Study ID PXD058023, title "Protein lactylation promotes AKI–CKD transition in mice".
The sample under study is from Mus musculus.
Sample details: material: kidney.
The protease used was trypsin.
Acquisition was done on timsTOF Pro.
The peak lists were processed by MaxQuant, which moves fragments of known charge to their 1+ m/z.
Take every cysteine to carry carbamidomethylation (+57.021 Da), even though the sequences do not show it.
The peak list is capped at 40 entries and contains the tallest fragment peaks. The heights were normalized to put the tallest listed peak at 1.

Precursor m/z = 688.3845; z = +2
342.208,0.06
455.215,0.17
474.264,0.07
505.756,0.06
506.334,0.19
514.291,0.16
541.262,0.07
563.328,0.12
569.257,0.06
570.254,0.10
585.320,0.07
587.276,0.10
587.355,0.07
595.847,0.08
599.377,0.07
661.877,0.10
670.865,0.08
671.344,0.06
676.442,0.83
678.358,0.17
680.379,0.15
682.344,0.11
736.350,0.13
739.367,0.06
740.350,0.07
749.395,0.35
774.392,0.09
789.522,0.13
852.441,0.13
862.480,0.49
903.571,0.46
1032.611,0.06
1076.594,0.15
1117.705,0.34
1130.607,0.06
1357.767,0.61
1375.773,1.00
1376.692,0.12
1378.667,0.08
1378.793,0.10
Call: GELK(hib)LADFGLAR 90%
Calculated mass: 1374.7507 Da
Precursor error: +2.7 ppm
Intensity explained: 21%
Backbone bonds with an ion: 6 of 11
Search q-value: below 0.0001
Observed mass: 1374.754 Da
Residues the ladder does not order: G1-L3, F8-L10, A11-R12
Marked peaks: y3-NH3 at 342.21, b4 at 514.29, y5 at 563.33, y6 at 678.36, y7 at 749.40, y8 at 862.48, y9 at 1076.59, b10 at 1130.61